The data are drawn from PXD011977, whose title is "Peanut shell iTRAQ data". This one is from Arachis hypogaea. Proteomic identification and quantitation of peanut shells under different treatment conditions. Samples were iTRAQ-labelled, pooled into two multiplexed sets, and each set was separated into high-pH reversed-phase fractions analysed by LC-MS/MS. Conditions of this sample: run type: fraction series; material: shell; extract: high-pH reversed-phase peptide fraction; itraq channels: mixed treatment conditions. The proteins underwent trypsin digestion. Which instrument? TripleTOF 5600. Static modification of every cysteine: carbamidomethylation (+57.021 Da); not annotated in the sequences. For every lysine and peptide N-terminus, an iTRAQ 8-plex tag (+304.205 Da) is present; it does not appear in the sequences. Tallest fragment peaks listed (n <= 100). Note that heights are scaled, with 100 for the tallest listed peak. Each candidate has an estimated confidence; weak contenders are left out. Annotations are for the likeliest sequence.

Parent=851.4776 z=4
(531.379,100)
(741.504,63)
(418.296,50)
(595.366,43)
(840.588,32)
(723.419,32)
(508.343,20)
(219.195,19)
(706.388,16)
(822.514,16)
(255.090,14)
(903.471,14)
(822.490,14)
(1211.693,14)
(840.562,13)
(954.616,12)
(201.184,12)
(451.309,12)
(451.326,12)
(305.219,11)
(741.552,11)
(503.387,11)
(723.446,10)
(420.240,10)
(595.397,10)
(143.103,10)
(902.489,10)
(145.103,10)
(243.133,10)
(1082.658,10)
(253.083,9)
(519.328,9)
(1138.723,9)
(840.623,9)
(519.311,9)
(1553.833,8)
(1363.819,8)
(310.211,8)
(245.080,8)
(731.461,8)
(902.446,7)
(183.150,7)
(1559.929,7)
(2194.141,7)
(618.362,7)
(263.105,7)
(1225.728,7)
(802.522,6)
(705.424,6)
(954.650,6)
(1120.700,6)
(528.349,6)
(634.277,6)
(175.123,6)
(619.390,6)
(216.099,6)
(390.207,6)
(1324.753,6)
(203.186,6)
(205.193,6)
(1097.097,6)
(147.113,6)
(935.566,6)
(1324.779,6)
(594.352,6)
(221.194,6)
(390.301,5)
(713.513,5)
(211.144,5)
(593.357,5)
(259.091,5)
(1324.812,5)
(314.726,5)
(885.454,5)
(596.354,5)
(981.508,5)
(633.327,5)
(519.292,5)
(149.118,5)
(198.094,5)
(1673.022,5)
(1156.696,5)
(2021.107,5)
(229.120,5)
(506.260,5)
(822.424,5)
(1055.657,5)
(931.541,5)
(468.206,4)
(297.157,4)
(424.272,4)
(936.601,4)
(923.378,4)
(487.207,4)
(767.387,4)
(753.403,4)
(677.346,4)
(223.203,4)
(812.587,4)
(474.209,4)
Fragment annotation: 183.150 is internal LP-CO | 211.144 is internal LP | 216.099 is internal NT | 243.133 is internal LE | 310.211 is internal PIV | 390.301 is a1 | 418.296 is b1 | 451.326 is y1 | 503.387 is a2 | 508.343 is y2 | 531.379 is b2 | 595.366 is y3 | 705.424 is y4-H2O | 723.419 is y4 | 741.504 is b4 | 812.587 is a5 | 822.490 is y5 | 840.588 is b5 | 935.566 is y6 | 936.601 is b6-H2O | 954.616 is b6 | 1055.657 is b7 | 1082.658 is y7 | 1138.723 is b8-H2O | 1211.693 is y8 | 1225.728 is b9-H2O | 1324.779 is y9
Rank 1: LLPIVNTTSSDSGAFDGVLEFLVQSGK - 99%
Mods: only the fixed ones | Precursor mass error: +7.9 ppm | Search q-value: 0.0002 | Stretches of unproven order: P3-I4, T8-V18